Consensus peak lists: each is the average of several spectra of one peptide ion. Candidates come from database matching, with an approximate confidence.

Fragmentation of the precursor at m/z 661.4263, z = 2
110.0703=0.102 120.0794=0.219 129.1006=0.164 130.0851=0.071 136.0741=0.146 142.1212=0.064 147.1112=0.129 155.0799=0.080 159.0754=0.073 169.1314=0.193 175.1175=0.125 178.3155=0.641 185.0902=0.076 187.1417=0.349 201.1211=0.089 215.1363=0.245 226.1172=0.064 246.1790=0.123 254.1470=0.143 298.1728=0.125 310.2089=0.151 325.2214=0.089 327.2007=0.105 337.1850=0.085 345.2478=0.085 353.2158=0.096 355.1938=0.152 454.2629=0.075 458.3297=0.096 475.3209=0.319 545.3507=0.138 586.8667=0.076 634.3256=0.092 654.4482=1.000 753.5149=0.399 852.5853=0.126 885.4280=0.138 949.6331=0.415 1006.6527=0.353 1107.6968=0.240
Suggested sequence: LTTGPVVPVIVVK [secure]
PTMs: none; Molecular formula: C63H112N14O16; From protein: KHG/KDPG aldolase (eda, P0A955); Residues: 12-24; Organism: Escherichia coli; Residues the ladder does not order: L1-T2, P8-V9
Peak assignments: y6+ at 654.45, y9+ at 949.63, y7+ at 753.51, y10+ at 1006.65, a2+ at 187.14, y9++ at 475.32, b2+ at 215.14, y11+ at 1107.70, y1-H2O+ at 129.10, b4-H2O+ at 355.19, PVI internal at 310.21, GPV internal at 254.15, y11-H2O++ at 545.35, y1+ at 147.11, y8+ at 852.59, b3-H2O+ at 298.17, y2+ at 246.18, GPVV internal at 353.22, y4+ at 458.33, y3+ at 345.25, GP internal at 155.08, TG internal at 159.08, y1-NH3+ at 130.09

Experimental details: Sample organism: Escherichia coli. The experiment used HCD for fragmentation.